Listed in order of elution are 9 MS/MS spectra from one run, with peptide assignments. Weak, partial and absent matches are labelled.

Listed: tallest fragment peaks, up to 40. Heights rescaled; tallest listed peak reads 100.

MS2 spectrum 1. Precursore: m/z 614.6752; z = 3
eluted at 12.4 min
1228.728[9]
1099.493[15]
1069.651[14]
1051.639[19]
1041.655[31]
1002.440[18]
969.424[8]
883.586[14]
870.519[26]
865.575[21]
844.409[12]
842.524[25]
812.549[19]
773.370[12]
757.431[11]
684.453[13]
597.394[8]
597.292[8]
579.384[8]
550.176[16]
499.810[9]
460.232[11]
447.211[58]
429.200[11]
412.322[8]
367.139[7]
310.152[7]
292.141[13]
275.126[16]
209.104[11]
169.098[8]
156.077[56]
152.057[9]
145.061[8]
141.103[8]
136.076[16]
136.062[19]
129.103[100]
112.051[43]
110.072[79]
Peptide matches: {"ADKRSKALKASAPAPGHH": "90%"}
Mods: none | Formula: C79H132N28O23 | Intensity explained: 50% | Organism: Homo sapiens | Order taken from the database: A1-A7, S11-A14, P15-H17
Peak identities: imm H (110.072); y1 (156.077); y2-H2O (275.126); internal PGH (292.141); y4-H2O (429.200); y4 (447.211); internal PAPGH (460.232); b9(2+) (499.810); b7 (757.431); y8 (773.370); a8 (842.524); y9 (844.409); b8 (870.519); a10 (1041.655); b10-H2O (1051.639); b10 (1069.651)

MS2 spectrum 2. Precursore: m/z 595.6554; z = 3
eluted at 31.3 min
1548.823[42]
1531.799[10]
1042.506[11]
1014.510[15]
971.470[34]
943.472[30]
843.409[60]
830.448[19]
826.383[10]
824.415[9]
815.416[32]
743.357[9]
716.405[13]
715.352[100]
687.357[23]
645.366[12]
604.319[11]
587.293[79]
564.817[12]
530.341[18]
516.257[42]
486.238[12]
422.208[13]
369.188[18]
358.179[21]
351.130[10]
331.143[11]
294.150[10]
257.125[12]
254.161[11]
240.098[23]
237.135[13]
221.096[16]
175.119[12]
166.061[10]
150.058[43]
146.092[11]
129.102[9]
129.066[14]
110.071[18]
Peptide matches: {"VHSRFQSLNADINKR": "90%"}
Mods: none | Formula: C76H125N27O23 | Intensity explained: 19% | Organism: Homo sapiens | Order taken from the database: V1-H2, S3-L8, I12-K14
Peak identities: imm H (110.071); y1 (175.119); b2 (237.135); y4 (530.341); y5 (645.366); y6 (716.405); b7-H2O (824.415); y7 (830.448); y13-NH3 (1531.799); y13 (1548.823)
Probably co-isolated: RPDFAQQQAM/2 at m/z 596.28, with y1 (150.058); y2 (221.096); b2 (254.161); b3 (369.188); b4 (516.257); b5 (587.293); b6 (715.352); b7 (843.409); b8 (971.470); b9 (1042.506)

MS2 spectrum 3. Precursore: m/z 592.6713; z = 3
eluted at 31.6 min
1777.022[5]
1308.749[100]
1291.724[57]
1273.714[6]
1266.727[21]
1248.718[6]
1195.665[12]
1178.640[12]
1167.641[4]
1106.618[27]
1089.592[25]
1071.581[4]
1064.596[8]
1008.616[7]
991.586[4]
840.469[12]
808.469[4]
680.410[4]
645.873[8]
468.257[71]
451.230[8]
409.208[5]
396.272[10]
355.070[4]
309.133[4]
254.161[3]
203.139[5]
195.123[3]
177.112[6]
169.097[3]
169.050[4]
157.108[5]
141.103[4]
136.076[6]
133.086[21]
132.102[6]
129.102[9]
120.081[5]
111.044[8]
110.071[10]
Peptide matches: {"RPVDPRRRSLPAGDAL": "90%"}
Mods: none | Formula: C75H130N28O22 | Intensity explained: 52% | Organism: Homo sapiens | Order taken from the database: R1-P2, V3-D4, P5-D14
Peak identities: y1 (132.102); internal PA-CO (141.103); internal PA (169.097); y2 (203.139); b2 (254.161); internal PVDP (409.208); b4-NH3 (451.230); b4 (468.257); y12-H2O(2+) (645.873); y12-NH3 (1291.724); y12 (1308.749)

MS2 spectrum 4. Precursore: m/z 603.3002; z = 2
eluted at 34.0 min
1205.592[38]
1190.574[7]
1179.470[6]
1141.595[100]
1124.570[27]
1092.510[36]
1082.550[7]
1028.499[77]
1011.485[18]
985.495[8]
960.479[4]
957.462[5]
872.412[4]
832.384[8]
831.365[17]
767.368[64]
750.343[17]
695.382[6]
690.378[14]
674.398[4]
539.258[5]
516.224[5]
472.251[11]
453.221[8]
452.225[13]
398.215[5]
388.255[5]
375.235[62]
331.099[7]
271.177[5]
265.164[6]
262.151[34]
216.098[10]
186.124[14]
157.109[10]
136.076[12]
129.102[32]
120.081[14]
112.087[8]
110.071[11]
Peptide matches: {"RPM(+15.99)DSLDSRL": "60%", "another sequence or form": "40%"}
Peak identities: imm R-NH3 (112.087); y2-NH3 (271.177); y3 (375.235); b4-CH4SO (452.225); y4-H2O (472.251); b4 (516.224); b5-CH4SO (539.258); y6 (690.378); b7-CH4SO (767.368); b7 (831.365); y9-CH4SO (985.495); precursor (1205.592)

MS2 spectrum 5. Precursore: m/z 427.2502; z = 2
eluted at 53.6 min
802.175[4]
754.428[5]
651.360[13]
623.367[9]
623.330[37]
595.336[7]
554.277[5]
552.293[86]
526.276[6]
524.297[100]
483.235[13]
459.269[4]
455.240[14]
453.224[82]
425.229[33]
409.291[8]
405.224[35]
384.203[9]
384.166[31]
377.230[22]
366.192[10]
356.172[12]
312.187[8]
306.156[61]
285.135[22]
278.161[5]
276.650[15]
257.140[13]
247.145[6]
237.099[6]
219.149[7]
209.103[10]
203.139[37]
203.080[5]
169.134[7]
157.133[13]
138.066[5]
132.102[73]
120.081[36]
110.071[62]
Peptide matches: {"VPAHFVAL": "99%"}
Mods: none | Formula: C42H64N10O9 | Intensity explained: 76% | Organism: Homo sapiens | Order taken from the database: P2-H4
Peak identities: imm H (110.071); imm F (120.081); y1 (132.102); a2 (169.134); y2 (203.139); b5(2+) (276.650); internal PAH (306.156); internal AHF (356.172); a4 (377.230); internal HFV (384.203); b4 (405.224); internal PAHF (453.224); internal AHFV (455.240); a5 (524.297); b5 (552.293); internal PAHFVA (623.330); a6 (623.367); b6 (651.360); y7 (754.428)

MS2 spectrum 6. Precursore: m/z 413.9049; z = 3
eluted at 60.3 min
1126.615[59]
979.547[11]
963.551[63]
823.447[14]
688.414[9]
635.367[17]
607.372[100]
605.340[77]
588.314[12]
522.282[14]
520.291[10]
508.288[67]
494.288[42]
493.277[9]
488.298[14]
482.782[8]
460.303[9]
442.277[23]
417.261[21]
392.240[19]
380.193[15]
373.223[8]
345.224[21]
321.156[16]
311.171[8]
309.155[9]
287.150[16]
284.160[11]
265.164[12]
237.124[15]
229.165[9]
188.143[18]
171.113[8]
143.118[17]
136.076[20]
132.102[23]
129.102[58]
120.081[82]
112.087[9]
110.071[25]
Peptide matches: {"IFRAFPGLRY": "99%"}
Mods: none | Formula: C61H90N16O12 | Intensity explained: 57% | Organism: Homo sapiens | Order taken from the database: G7-Y10
Peak identities: imm R-NH3 (112.087); imm F (120.081); imm Y (136.076); internal GL-CO (143.118); internal GL (171.113); y2-NH3 (321.156); b3 (417.261); a4 (460.303); b4 (488.298); y4 (508.288); internal FRAF (522.282); y5-NH3 (588.314); y5 (605.340); a5 (607.372); b5 (635.367); y7 (823.447); y8 (979.547); y9 (1126.615)

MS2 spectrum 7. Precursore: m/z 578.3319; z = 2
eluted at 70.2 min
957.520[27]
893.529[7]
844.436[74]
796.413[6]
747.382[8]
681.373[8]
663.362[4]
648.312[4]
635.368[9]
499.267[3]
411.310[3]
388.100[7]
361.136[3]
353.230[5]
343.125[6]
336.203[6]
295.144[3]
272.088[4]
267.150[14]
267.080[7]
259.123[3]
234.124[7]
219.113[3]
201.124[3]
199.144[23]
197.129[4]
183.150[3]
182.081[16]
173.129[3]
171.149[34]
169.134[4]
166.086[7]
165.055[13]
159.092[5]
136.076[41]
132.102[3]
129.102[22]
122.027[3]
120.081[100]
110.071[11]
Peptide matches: {"VVLPVRYFY": "99%"}
Mods: none | Formula: C59H86N12O12 | Intensity explained: 66% | Organism: Homo sapiens | Order taken from the database: R6-F8
Peak identities: imm F (120.081); imm Y (136.076); internal PV-CO (169.134); a2 (171.149); y1 (182.081); internal PV (197.129); b2 (199.144); internal PVR (353.230); y4 (648.312); internal PVRYF (663.362); y5 (747.382); y6 (844.436); y7 (957.520)

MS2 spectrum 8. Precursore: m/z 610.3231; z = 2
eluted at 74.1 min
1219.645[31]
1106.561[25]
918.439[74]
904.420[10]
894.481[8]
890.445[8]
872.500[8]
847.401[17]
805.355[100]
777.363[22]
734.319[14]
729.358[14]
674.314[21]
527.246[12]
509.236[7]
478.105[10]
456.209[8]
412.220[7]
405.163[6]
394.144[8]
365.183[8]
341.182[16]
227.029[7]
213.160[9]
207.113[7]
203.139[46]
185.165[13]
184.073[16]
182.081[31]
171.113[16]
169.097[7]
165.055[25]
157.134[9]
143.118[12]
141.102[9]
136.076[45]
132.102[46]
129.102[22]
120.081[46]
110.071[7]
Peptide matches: {"APDKDFMIVAL": "99%"}
Mods: none | Formula: C56H90N12O16S | Intensity explained: 66% | Order taken from the database: A1-P2, D3-K4
Peak identities: imm F (120.081); y1 (132.102); a2 (141.102); internal VA-CO (143.118); b2 (169.097); internal VA (171.113); internal IV-CO (185.165); y2 (203.139); internal IV (213.160); internal PDK (341.182); internal DFM (394.144); b4 (412.220); internal PDKD (456.209); b5-H2O (509.236); b5 (527.246); b6 (674.314); internal PDKDFM (734.319); a7 (777.363); b7 (805.355); a8 (890.445); b8 (918.439); precursor (1219.645)

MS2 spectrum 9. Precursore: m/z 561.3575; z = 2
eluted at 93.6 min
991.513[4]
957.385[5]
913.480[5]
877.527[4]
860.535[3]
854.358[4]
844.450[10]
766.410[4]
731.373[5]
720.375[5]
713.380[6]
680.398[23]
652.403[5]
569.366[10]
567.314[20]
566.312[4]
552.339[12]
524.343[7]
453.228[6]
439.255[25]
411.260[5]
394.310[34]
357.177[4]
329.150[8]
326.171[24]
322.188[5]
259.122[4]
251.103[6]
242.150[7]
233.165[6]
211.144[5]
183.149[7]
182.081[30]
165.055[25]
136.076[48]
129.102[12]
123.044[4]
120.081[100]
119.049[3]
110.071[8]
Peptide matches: {"KPALLPWALL": "60%", "another sequence or form": "40%"}
Peak identities: b8 (877.527)

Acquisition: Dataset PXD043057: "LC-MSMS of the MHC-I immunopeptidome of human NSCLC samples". The material is from Homo sapiens. Frozen tumor tissue homogenized in CHAPS lysis buffer; MHC I complexes immunoprecipitated with W6/32 antibody beads, acid-eluted, peptides desalted on C18 stage tips; label-free nanoLC-MS/MS (C18, positive mode) on Q Exactive HF or Orbitrap Exploris 480. Experimental condition: material: lung tumor tissue; clinical group: non-small cell lung carcinoma; extract: MHC class I immunoprecipitation (W6/32), eluted peptides. Proteolytic digestion was not part of the sample preparation.